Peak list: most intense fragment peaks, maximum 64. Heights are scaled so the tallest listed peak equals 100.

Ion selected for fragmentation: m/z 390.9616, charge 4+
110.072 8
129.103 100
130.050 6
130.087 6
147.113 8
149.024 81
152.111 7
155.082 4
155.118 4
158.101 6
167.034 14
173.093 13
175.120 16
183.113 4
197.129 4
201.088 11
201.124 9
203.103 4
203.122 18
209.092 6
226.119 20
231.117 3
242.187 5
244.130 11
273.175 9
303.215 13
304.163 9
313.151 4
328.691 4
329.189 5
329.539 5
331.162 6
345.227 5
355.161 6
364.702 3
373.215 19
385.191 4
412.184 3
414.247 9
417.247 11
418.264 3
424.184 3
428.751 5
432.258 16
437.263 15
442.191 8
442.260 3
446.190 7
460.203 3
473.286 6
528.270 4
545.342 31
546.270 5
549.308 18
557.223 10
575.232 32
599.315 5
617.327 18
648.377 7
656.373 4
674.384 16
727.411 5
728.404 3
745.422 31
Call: (ac)-SDKSDLKAELERK
Confidence: high
Mods: acetylation on the N-terminus | Molecular formula: C65H113N19O25 | Monoisotopic mass: 1559.8155 Da | Mass error: +1.1 ppm | Bond coverage: 10 of 12 | Taxon: Homo sapiens | Order not fixed by the main ion series: D2-S4
Fragment matches:
- 129.10: y(1)-H2O
- 130.05: b(1)
- 130.09: y(1)-NH3
- 147.11: y(1)
- 152.11: y(2)++
- 273.18: y(4)++
- 303.22: y(2)
- 313.15: internal DKS-H2O
- 328.69: y(5)-H2O++
- 329.54: y(8)+++
- 331.16: internal DKS
- 355.16: b(3)-H2O
- 364.70: y(6)-NH3++
- 373.22: y(6)++
- 414.25: y(3)-H2O
- 428.75: y(7)-NH3++
- 432.26: y(3)
- 437.26: y(7)++
- 442.19: b(4)-H2O
- 446.19: internal DKSD
- 460.20: b(4)
- 545.34: y(4)
- 557.22: b(5)-H2O
- 575.23: b(5)
- 656.37: y(5)-H2O
- 674.38: y(5)
- 727.41: y(6)-H2O
- 745.42: y(6)

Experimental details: Sampled organism(s): Homo sapiens. The digest was prepared with trypsin. Precursors were fragmented using HCD.